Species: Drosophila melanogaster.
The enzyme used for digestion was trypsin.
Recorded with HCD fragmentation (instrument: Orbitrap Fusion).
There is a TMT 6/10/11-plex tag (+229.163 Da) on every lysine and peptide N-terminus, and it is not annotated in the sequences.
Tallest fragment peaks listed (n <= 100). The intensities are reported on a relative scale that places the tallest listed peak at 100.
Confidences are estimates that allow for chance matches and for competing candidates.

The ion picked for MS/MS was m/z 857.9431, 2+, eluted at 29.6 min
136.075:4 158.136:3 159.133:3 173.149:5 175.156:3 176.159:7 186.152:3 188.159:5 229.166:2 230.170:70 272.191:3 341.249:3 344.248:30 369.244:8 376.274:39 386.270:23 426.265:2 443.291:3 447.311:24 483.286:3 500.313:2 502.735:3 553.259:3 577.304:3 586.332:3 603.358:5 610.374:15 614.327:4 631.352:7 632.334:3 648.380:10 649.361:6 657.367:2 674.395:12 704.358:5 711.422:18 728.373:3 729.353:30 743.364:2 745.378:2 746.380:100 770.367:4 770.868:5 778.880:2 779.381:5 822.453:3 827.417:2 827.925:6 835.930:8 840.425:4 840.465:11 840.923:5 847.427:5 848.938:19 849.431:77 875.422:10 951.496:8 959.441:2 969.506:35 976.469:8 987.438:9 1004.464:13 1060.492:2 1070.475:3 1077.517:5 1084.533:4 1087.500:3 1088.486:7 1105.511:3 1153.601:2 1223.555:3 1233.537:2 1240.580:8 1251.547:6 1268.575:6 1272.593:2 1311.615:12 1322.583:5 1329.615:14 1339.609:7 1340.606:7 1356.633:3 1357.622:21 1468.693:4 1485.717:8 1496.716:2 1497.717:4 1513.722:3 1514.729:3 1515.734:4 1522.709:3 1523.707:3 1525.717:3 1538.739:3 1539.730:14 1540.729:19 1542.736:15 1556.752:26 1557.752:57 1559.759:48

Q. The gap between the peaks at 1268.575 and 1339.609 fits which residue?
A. The match is alanine (A): gap 71.034, residue mass 71.037.

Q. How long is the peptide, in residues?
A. It has 11 residues.

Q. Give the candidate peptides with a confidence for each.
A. RGGMDEETYAK, very high, 99%

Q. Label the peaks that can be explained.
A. 136.075 immonium Y; 230.170 tag ion; 376.274 y1; 386.270 b1; 426.265 b2-NH3; 443.291 b2; 447.311 y2; 483.286 b3-NH3; 500.313 b3; 502.735 b7++; 553.259 b8++; 603.358 a4; 610.374 y3; 614.327 b4-NH3; 631.352 b4; 711.422 y4; 728.373 b5-H2O; 729.353 b5-NH3; 746.380 b5; 822.453 y5-H2O; 840.465 y5; 847.427 a6; 848.938 precursor-H2O++; 849.431 precursor-NH3++; 875.422 b6; 951.496 y6-H2O; 969.506 y6; 976.469 a7; 987.438 b7-NH3; 1004.464 b7; 1077.517 a8; 1084.533 y7; 1087.500 b8-H2O; 1088.486 b8-NH3; 1105.511 b8; 1240.580 a9; 1251.547 b9-NH3; 1268.575 b9; 1272.593 y9; 1311.615 y10-H2O; 1322.583 b10-NH3; 1329.615 y10; 1339.609 b10; 1340.606 b10 iso1

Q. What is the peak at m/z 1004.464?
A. m/z 1004.464 is assigned as b7, that is, the first 7 residues (RGGMDEE), charge 1+.

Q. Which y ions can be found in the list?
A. y1, y2, y3, y4, y5, y6, y7, y9 and y10.